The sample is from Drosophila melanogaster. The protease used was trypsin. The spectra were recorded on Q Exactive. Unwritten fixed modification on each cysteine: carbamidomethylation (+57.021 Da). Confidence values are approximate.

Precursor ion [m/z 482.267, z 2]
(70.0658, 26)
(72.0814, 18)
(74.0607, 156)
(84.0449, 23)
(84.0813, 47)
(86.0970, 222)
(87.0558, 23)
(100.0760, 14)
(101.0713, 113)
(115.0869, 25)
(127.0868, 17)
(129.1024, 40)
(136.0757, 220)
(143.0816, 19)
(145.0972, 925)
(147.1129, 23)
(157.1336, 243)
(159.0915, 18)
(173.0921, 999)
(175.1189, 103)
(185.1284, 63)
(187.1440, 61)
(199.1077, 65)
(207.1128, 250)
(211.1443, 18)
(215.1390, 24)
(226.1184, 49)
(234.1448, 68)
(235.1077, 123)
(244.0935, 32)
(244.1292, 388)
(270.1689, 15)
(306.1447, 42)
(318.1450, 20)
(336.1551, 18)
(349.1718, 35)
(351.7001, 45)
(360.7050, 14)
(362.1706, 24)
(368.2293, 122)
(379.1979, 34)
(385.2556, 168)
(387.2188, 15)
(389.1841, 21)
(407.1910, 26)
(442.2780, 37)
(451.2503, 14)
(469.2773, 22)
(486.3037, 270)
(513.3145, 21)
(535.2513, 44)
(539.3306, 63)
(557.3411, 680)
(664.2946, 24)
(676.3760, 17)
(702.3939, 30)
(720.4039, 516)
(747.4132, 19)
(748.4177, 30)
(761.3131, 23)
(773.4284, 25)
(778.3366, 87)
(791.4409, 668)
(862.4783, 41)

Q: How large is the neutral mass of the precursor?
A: Subtract 1.00728 from the m/z and multiply the result by 2: 962.519 Da.

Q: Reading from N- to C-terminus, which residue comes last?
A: The residue is arginine (R).

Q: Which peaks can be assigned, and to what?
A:
- 70.0658: P immonium
- 74.0607: a1
- 86.0970: L/I immonium
- 115.0869: internal-AA-CO
- 136.0757: Y immonium
- 143.0816: internal-AA
- 145.0972: a2
- 173.0921: b2
- 175.1189: y1
- 199.1077: internal-TP
- 207.1128: internal-AY-CO
- 211.1443: internal-PL
- 226.1184: b3-H2O
- 235.1077: internal-AY
- 244.1292: b3
- 270.1689: y5-H2O^2+
- 306.1447: internal-AAY
- 318.1450: internal-YAT-H2O
- 336.1551: internal-YAT
- 351.7001: y6-H2O^2+
- 360.7050: y6^2+
- 368.2293: y3-NH3
- 379.1979: a4
- 385.2556: y3
- 387.2188: y7-H2O^2+
- 389.1841: b4-H2O
- 407.1910: b4
- 469.2773: y4-NH3
- 486.3037: y4
- 539.3306: y5-H2O
- 557.3411: y5
- 702.3939: y6-H2O
- 720.4039: y6
- 773.4284: y7-H2O
- 791.4409: y7
- 862.4783: y8

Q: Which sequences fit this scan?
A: TAAYATPLR, probability 99%

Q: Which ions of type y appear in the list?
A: y1, y3, y4, y5, y6, y7 and y8.

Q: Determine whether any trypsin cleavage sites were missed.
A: Zero.

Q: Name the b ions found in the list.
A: b2, b3 and b4.

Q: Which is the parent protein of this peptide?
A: Ccp84Ae (Ccp84Ae, O97062), residues 189 to 197.